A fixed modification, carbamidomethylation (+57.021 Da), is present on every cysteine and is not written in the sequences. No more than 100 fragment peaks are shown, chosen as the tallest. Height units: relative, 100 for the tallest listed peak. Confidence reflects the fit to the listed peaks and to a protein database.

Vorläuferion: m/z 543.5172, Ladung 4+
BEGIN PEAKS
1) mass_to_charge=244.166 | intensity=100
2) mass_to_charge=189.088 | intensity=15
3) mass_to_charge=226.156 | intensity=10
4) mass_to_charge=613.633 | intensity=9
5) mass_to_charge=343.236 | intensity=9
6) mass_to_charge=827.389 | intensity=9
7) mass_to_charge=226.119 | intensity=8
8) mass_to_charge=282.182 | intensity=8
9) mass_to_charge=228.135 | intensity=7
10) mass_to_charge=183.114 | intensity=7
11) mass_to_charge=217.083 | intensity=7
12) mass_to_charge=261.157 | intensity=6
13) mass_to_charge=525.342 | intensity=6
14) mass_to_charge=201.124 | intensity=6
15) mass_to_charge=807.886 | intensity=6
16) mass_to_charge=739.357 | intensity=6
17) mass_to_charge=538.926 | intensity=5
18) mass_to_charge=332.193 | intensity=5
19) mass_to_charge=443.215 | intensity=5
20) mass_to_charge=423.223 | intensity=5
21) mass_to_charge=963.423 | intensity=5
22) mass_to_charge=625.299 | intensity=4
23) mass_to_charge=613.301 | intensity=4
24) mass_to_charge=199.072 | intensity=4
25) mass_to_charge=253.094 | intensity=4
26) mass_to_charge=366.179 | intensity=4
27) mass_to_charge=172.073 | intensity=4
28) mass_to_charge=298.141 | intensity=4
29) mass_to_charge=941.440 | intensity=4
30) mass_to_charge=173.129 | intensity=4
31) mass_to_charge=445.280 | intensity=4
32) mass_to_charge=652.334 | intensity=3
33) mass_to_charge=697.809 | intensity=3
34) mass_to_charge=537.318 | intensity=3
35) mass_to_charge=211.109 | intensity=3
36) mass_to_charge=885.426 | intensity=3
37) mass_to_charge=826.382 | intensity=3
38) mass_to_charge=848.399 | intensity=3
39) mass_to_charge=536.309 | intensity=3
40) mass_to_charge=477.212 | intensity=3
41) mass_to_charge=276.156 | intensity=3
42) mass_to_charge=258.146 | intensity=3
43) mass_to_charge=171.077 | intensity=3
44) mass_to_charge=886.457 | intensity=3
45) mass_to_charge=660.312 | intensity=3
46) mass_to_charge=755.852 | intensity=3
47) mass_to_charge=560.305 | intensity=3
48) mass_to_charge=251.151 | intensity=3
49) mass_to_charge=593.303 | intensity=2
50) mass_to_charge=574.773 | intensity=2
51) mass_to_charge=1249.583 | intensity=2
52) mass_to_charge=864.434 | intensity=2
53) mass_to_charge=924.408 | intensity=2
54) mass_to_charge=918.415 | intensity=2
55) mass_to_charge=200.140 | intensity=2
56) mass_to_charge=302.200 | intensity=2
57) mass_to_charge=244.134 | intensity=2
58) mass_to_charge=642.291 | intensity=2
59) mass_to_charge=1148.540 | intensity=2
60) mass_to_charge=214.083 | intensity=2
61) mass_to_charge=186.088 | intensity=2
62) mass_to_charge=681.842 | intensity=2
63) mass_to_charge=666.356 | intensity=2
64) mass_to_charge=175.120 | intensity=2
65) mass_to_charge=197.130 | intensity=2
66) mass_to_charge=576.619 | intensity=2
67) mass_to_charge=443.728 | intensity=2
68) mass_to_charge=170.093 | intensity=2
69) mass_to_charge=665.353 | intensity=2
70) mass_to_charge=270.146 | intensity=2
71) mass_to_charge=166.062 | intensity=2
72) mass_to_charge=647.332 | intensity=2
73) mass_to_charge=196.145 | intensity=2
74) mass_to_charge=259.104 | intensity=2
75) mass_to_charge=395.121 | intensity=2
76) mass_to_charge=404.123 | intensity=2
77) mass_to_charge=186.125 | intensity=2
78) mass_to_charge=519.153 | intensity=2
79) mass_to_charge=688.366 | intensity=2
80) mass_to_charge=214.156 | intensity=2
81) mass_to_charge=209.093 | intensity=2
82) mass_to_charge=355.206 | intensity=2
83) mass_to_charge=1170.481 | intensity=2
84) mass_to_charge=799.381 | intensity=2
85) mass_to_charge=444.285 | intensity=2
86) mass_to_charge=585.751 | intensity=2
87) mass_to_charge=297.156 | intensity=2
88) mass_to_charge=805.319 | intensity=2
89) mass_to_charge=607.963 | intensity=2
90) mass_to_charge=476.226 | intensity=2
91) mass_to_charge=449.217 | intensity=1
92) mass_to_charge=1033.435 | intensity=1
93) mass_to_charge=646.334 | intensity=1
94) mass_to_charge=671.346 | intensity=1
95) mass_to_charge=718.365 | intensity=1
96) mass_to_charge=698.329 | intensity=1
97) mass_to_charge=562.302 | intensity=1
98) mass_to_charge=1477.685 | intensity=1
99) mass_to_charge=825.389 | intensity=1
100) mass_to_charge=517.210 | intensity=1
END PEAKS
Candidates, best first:
1) DTVQIHDITGKDCQDIANK: 99%
Precursor mass error: +3.3 ppm; Matched intensity: 26%; Bond coverage: 14 of 18; Residues the ladder does not order: D1-T2, V3-Q4, G10-K11, N18-K19
Matched peaks: 189.088 a2, 199.072 b2-H2O, 217.083 b2, 244.134 y2-NH3, 261.157 y2, 298.141 b3-H2O, 332.193 y3, 366.179 int(IHD), 404.123 int(DCQ), 445.280 y4, 517.210 int(CQDI), 519.153 int(DCQD), 538.926 y14³⁺, 560.305 y5, 574.773 y10²⁺, 576.619 y15³⁺, 625.299 y11²⁺, 652.334 y17³⁺, 671.346 y6-NH3, 681.842 y12²⁺, 688.366 y6, 739.357 y13²⁺, 799.381 y14-NH3²⁺, 807.886 y14²⁺, 848.399 y7, 864.434 y15²⁺, 963.423 y8, 1148.540 y10, 1249.583 y11, 1477.685 y13

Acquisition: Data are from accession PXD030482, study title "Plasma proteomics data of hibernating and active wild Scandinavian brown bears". Sample species: Ursus arctos arctos. Sample details: material: blood plasma (EDTA); extract: 50K MWCO filter permeate. Protease used: trypsin. Which instrument and fragmentation? Q Exactive HF and HCD.